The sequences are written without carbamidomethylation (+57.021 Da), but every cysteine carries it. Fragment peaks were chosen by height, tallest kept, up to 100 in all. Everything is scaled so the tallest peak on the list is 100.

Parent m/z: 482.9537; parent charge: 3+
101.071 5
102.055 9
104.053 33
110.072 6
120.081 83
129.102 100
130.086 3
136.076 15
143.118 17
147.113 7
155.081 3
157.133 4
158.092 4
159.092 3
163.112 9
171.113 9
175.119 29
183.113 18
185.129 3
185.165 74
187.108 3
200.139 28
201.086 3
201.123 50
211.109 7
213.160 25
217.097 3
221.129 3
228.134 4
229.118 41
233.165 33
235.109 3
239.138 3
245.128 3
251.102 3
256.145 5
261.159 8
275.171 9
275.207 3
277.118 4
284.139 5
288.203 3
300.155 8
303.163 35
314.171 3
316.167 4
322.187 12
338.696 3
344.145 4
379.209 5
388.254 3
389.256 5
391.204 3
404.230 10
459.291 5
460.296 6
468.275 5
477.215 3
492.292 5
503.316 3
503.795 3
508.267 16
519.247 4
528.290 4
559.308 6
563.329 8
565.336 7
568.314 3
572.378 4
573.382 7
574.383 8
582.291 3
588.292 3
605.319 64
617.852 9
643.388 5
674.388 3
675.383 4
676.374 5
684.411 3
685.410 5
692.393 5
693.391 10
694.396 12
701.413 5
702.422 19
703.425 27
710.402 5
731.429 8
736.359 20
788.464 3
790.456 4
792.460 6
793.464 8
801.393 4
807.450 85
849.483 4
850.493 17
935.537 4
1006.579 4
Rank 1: VIVEAKPFALGFR (prob. 0.50); or VLVEAKPFALGFR (prob. 0.50)
I/L variants: identical fragment masses.
Peaks accounted for (top candidate): 102.055 (Imm-E); 120.081 (Imm-F); 158.092 (y1-NH3); 175.119 (y1); 185.165 (a2); 213.160 (b2); 300.155 (int. VEA); 316.167 (int. PFA); 322.187 (y2); 379.209 (y3); 404.230 (y7 2+); 468.275 (y8 2+); 492.292 (y4); 503.795 (y9 2+); 559.308 (y10-H2O 2+); 563.329 (y5); 568.314 (y10 2+); 617.852 (y11 2+); 674.388 (y12 2+); 710.402 (y6); 807.450 (y7); 935.537 (y8); 1006.579 (y9)

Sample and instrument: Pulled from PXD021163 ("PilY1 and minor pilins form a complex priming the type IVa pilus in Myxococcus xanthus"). The material is from Myxococcus xanthus DK 1622. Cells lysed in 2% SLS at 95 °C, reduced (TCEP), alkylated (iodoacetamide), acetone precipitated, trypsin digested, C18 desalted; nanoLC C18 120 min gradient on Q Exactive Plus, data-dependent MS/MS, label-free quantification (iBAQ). Sample details: strain: DK1622 derivative. enzyme=trypsin.